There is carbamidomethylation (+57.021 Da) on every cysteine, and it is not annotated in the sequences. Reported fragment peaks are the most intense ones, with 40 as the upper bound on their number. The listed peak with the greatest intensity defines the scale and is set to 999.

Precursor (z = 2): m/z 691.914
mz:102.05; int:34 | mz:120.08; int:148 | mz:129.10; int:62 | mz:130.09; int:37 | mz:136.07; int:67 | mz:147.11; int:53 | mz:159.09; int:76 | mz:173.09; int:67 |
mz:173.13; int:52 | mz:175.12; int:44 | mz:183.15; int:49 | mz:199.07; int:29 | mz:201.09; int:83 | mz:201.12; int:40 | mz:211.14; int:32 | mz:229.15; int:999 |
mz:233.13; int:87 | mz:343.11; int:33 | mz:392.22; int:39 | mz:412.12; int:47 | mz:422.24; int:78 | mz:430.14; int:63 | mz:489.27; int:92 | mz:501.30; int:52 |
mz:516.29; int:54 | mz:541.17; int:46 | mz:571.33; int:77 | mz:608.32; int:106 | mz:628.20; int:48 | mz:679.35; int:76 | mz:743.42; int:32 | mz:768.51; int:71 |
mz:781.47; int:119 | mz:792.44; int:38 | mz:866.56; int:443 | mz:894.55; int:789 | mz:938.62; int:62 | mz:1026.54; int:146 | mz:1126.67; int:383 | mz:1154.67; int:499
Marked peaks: 229.15 is y(2), 392.22 is y(3), 489.27 is y(4), 571.33 is b(5), 781.47 is b(7), 894.55 is b(8), 1154.67 is b(10), 211.14 is y(2)-H2O, 866.56 is a(8), 1126.67 is a(10), 120.08 is immonium F, 136.07 is immonium Y
Call: RFPVAPLIPYPL (probable, 85%)
Modified residues: none
Calculated mass: 1381.8122 Da
Protein match: RNA-binding protein 25 (RBM25, P49756)
Position in protein: 247-258
Species: Homo sapiens

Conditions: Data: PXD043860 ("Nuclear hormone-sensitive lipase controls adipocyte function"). Sample source (organism): Homo sapiens. Protease for the digest: trypsin. Run on Q Exactive. Multiply charged fragments may be listed at their singly charged m/z, since the data were charge-deconvoluted.